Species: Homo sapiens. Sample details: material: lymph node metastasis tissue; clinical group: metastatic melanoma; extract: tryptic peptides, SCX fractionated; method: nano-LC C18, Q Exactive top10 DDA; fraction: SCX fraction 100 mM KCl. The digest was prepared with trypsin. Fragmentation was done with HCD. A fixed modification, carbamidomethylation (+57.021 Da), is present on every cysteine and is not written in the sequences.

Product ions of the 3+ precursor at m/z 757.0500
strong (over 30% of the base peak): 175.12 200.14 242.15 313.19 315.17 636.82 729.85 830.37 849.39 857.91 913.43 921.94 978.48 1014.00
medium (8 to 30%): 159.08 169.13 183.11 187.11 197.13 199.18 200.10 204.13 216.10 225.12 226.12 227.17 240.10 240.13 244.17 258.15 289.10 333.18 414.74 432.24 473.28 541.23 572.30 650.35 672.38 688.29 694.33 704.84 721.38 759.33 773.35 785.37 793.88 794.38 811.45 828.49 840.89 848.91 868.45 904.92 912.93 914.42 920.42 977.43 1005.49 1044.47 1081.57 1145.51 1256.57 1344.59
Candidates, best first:
  IQALQQQADEAEDRAQGLQR isolated at M+1 (fairly high)
Modifications: none
Elemental formula: C92H154N32O35
Share of listed intensity explained: 56%
Protein match: Tropomyosin alpha-4 chain (TPM4, P67936)
Precursor neutral mass: 2268.128 Da (M+1 peak)
Fragment matches: 175.12 y1, 200.10 int. QA, 225.12 b2-NH3, 242.15 b2, 313.19 b3, 414.74 y7++, 473.28 y4, 572.30 y10++, 636.82 y11++, 672.38 y6, 694.33 y12++, 729.85 y13++, 785.37 y14-NH3++, 793.88 y14++, 794.38 y14++ isotope, 828.49 y7, 849.39 y15-NH3++, 857.91 y15++, 912.93 y16-H2O++, 913.43 y16-NH3++, 921.94 y16++, 978.48 y17++, 1005.49 y18-NH3++, 1014.00 y18++